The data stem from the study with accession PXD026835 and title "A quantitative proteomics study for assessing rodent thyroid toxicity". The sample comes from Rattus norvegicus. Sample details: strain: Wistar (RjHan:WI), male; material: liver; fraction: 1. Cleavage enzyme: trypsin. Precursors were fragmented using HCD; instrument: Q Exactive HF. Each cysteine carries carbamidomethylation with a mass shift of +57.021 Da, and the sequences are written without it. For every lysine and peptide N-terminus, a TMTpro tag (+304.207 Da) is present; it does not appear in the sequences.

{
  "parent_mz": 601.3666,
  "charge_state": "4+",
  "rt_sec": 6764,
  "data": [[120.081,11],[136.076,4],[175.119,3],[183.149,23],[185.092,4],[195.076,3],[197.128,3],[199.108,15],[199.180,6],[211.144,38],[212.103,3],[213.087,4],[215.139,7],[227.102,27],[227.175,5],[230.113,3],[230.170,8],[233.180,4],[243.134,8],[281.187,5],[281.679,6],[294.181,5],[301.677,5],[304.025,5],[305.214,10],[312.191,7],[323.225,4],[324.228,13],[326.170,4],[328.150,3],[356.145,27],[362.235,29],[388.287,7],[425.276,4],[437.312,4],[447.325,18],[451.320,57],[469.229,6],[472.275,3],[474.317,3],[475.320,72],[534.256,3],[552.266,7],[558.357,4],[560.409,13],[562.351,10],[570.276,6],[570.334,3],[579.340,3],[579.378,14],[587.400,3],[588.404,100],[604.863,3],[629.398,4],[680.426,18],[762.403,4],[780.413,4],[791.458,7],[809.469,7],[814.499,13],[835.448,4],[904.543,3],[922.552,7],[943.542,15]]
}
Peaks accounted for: 451.320 is y1 +K | 579.378 is y2 +Q | 680.426 is y3 +T | 809.469 is y4 +E | 922.552 is y5 +L | 362.235 is b1 +G | 475.320 is b2 +L | 588.404 is b3 +L | 814.499 is b5 +PE | 943.542 is b6 +E | 562.351 is y2-17 | 281.679 is y2-17^2 | 791.458 is y4-18 | 904.543 is y5-18 | 447.325 is a2 | 560.409 is a3 | 183.149 is int(LP-28) | 197.128 is int(LT-18) | 199.108 is int(TP) | 199.180 is int(LL-28) | 211.144 is int(LP) | 212.103 is int(TQ-18) | 215.139 is int(LT) | 227.102 is int(PE) | 227.175 is int(LL) | 230.113 is int(TQ) | 243.134 is int(EL) | 294.181 is int(LTP-18) | 312.191 is int(LTP) | 324.228 is int(LLP) | 356.145 is int(PEE) | 425.276 is int(LTPL) | 437.312 is int(PLIL) | 469.229 is int(LPEE) | 570.276 is int(PEELT) | 305.214 is whole tag
Best match: GLLPEELTPLILETQK
Probability correct: 0.99
Precursor mass error: +1.8 ppm
Bonds covered: 10 of 15
Taxon: Rattus norvegicus
Neutral mass: 2401.437 Da